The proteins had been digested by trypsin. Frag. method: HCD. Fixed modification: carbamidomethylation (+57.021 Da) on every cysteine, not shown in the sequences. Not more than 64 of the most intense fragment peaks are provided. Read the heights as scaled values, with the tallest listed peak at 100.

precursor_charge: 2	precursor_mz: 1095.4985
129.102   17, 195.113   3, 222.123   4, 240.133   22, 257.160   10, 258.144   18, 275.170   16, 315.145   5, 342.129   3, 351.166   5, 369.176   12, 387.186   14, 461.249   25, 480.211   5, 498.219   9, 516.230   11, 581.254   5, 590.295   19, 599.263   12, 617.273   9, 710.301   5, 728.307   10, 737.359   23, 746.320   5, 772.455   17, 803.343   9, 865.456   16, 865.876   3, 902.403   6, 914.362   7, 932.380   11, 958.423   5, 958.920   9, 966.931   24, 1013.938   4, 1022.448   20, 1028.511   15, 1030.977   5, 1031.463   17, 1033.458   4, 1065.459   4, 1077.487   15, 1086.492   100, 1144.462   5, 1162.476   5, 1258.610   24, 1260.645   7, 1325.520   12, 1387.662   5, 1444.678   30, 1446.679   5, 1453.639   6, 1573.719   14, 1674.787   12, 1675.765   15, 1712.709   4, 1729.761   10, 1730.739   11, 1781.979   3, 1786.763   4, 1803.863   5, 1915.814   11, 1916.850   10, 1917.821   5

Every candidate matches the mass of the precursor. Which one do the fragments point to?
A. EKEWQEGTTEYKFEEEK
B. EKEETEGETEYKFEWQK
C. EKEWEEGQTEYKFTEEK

B
Matches among the b and y ions: 6 for A, 28 for B and 6 for C.

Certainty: confident
Assigned peaks: [(129.102, "y1-H2O"), (240.133, "b2-H2O"), (257.160, "y2-H2O"), (258.144, "b2"), (275.170, "y2"), (315.145, "int WQ"), (369.176, "b3-H2O"), (387.186, "b3"), (461.249, "y3"), (498.219, "b4-H2O"), (516.230, "b4"), (590.295, "y4"), (599.263, "b5-H2O"), (617.273, "b5"), (728.307, "b6-H2O"), (737.359, "y5"), (746.320, "b6"), (803.343, "b7"), (865.456, "y6"), (902.403, "y14++"), (914.362, "b8-H2O"), (932.380, "b8"), (958.423, "b15++"), (958.920, "b15++ iso1"), (966.931, "y15++"), (1013.938, "b16-NH3++"), (1022.448, "b16++"), (1028.511, "y7"), (1030.977, "y16++"), (1086.492, "precursor-H2O++"), (1144.462, "b10-H2O"), (1162.476, "b10"), (1258.610, "y9"), (1325.520, "b11"), (1387.662, "y10"), (1444.678, "y11"), (1453.639, "b12"), (1573.719, "y12"), (1674.787, "y13"), (1712.709, "b14-NH3"), (1729.761, "b14"), (1786.763, "y14-NH3"), (1915.814, "b15")]